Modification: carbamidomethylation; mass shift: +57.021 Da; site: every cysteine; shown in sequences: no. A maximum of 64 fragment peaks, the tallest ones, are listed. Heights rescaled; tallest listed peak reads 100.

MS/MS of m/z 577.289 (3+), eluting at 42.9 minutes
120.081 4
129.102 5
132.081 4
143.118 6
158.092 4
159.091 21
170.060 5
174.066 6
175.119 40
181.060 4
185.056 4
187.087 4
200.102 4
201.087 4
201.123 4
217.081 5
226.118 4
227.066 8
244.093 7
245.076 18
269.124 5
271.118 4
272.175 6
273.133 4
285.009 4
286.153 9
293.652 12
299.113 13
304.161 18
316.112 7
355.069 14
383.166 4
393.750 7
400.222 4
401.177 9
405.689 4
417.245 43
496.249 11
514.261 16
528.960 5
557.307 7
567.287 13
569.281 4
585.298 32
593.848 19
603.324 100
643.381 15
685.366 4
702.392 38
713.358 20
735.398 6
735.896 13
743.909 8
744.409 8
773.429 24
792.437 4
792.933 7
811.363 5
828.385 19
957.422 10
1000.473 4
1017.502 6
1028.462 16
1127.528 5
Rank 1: Q[+0.9840]RDLAQDEAVWLER, confident
Mods: deamidation on Q1
Elemental formula: C74H116N22O26
Calculated mass: 1728.8431 Da
Share of listed intensity explained: 74%
Residues whose order the peaks leave open: Q1-R2
Fragment matches:
603.324 y4
417.245 y3
175.119 y1
702.392 y5
585.298 b5
773.429 y6
159.091 imm(W)
713.358 b6
828.385 b7
245.076 internal DE
304.161 y2
1028.462 b9
514.261 b4
567.287 b5-H2O
293.652 y4-NH3 2+
496.249 b4-H2O
957.422 b8
286.153 b2
401.177 b3
227.066 internal DE-H2O
244.093 internal QD
316.112 internal DEA
557.307 a5
1017.502 y8
269.124 b2-NH3
217.081 internal DE-CO
1127.528 b10
811.363 b7-NH3
685.366 y5-NH3
158.092 y1-NH3
200.102 internal AQ
400.222 y3-NH3
201.087 internal EA
405.689 b7-H2O 2+
1000.473 y8-NH3
383.166 b3-H2O

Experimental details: Sample origin: Homo sapiens. Frag. method: HCD.